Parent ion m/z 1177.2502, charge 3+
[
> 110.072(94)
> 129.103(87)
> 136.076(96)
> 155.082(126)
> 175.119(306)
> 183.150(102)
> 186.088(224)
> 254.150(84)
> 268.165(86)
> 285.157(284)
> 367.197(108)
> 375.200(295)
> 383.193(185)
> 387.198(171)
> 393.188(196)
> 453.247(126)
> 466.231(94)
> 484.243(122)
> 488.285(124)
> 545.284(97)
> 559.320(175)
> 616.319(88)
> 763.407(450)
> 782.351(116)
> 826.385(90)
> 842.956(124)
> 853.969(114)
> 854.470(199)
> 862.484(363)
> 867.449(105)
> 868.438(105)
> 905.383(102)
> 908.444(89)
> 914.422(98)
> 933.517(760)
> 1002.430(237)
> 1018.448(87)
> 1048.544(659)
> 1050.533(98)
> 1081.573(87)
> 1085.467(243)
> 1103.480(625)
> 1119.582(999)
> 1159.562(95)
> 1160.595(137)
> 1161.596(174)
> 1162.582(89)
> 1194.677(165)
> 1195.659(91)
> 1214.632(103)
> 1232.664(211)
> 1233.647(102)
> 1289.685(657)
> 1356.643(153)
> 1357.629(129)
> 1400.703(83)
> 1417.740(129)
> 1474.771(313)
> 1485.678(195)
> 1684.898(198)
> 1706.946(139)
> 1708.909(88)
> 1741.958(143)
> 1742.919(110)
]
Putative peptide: TPGHPEYGYTPGVETTTGPLGQGIAN[Deamidated]AVGFAIAER
Confidence: 0.99
Calculated monoisotopic mass: 3528.7161 Da
Precursor mass error: +3.6 ppm
Share of listed intensity explained: 71%
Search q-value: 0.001
Measured neutral mass: 3528.729 Da
Stretches of unproven order: T1-H4, P5-Y7, G8-Y9, P11-V13, T15-G18, P19-L20, G29-F30, A33-E34
Assigned peaks: y1 at 175.119, y3 at 375.200, y4 at 488.285, y5 at 559.320, y7 at 763.407, y8 at 862.484, y9 at 933.517, y10 at 1048.544, y11 at 1119.582, y12 at 1232.664, y13 at 1289.685, y14 at 1417.740, y15 at 1474.771, y17 at 1684.898, y17^2 at 842.956, b4 at 393.188, b7 at 782.351, b9 at 1002.430, b10 at 1103.480, b13 at 1356.643, b14 at 1485.678, y14-NH3 at 1400.703, b10-H2O at 1085.467, b18-H2O^2 at 914.422, internal PG at 155.082, internal GQ at 186.088, internal PGV at 254.150, internal GPL at 268.165, internal PGVE at 383.193, internal PLGQG at 453.247, internal PGVET at 484.243, imm H at 110.072, imm Y at 136.076

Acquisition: Digestion: trypsin. The instrument in this experiment was Q Exactive.